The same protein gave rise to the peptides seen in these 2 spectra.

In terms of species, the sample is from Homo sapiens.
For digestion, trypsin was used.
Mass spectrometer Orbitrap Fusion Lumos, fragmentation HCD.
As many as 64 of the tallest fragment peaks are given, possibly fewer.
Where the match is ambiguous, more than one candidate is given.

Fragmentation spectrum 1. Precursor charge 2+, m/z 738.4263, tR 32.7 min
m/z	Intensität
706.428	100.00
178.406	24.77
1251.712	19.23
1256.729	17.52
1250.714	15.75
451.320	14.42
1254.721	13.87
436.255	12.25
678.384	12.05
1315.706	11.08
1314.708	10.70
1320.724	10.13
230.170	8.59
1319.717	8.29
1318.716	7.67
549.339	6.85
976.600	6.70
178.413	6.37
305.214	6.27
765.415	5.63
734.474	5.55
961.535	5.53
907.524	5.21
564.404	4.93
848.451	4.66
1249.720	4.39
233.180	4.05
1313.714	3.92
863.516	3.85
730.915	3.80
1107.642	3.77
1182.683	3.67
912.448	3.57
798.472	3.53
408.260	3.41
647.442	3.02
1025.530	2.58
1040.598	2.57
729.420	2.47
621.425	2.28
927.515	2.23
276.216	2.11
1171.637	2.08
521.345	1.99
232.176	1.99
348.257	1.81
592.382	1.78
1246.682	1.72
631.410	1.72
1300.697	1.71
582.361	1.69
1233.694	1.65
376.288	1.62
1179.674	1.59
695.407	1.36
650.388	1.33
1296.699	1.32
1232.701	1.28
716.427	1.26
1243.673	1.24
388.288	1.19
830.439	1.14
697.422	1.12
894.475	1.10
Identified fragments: y1 = 451.320; y2 = 564.404; y4 = 798.472; y5 = 927.515; y6 = 1040.598; b1 = 436.255; b2 = 549.339; b3 = 678.384; b4 = 765.415; b5 = 912.448; b6 = 1025.530; y3-CH4SO = 647.442; y4-CH4SO = 734.474; y5-CH4SO = 863.516; y6-CH4SO = 976.600; b5-CH4SO = 848.451; b6-CH4SO = 961.535; a1 = 408.260; a2 = 521.345; a3 = 650.388; prec-CH4SO(2+) = 706.428; prec-H2O(2+) = 729.420; intact tag = 305.214
Interpretation: [+304.2071]-MLESM[+15.9949]IK[+304.2071] [high, 99%]

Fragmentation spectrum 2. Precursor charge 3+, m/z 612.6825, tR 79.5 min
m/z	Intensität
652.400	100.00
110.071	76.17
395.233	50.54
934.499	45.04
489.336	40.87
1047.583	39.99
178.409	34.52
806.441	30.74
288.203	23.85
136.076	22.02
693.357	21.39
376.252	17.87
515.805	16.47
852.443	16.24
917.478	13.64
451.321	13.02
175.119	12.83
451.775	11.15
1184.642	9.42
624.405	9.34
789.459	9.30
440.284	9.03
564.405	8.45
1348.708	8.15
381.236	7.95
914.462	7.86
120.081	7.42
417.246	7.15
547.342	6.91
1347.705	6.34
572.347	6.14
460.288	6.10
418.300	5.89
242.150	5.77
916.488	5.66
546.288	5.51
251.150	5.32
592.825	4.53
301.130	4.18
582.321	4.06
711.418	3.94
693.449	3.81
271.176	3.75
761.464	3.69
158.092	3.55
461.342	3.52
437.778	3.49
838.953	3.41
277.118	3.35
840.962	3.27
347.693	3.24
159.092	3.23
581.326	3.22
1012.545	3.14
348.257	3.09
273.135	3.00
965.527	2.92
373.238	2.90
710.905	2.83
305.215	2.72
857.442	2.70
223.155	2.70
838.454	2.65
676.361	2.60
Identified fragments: y1 = 175.119; y2 = 288.203; y3 = 417.246; y4 = 546.288; y5 = 693.357; y6 = 806.441; y7 = 934.499; y8 = 1047.583; y9 = 1184.642; y9(2+) = 592.825; y10 = 1347.705; b1 = 376.252; b2 = 489.336; b3 = 652.400; b4 = 789.459; b4(2+) = 395.233; b5(2+) = 451.775; b6(2+) = 515.805; b7(2+) = 572.347; y1-NH3 = 158.092; y2-NH3 = 271.176; y7-H2O = 916.488; y7-NH3 = 917.478; a1 = 348.257; a2 = 461.342; a3 = 624.405; a4 = 761.464; internal-HL-CO = 223.155; internal-LQ = 242.150; internal-HL = 251.150; internal-YH-CO = 273.135; internal-FE = 277.118; internal-YH = 301.130; imm(H) = 110.071; imm(F) = 120.081; imm(Y) = 136.076; intact tag = 305.215; y10 iso1 = 1348.708
Interpretation: [+304.2071]-AIYHLQLFEELR [high, 99%]

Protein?
Pyruvate kinase PKM (PKM, P14618).

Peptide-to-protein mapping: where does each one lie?
MLESMIK (330-336), AIYHLQLFEELR (388-399).

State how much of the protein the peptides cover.
They cover 19 of 531 residues (4%).